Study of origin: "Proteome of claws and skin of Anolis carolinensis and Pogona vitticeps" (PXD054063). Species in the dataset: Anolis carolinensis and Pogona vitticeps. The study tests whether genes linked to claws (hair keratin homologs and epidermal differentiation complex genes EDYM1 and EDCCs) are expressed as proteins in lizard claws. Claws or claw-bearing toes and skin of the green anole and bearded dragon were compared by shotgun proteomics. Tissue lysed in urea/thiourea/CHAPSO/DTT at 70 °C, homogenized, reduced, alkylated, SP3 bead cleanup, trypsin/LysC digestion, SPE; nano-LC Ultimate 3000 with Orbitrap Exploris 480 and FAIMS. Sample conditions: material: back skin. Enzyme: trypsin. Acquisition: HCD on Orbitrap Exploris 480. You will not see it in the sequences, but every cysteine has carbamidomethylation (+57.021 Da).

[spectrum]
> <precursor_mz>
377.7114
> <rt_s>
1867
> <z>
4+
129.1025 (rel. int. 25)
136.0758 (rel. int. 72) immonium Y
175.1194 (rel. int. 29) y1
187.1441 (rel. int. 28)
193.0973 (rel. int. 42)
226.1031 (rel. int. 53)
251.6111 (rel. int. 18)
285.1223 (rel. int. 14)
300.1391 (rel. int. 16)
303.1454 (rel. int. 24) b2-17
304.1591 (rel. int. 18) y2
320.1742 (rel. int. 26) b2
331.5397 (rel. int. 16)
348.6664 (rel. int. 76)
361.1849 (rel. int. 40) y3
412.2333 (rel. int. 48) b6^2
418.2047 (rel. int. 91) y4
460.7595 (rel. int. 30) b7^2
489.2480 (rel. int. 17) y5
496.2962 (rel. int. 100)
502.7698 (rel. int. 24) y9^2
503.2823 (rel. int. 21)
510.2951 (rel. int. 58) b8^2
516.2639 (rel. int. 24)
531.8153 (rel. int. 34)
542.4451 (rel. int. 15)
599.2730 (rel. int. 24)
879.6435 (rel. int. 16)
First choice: YRLAYRPVAGGER
Confidence in the match: 50%
Runners-up: YRIAYRPVAGGER (confidence 50%)
The sequence fits with Ile and with Leu.
Precursor neutral mass: 1506.816 Da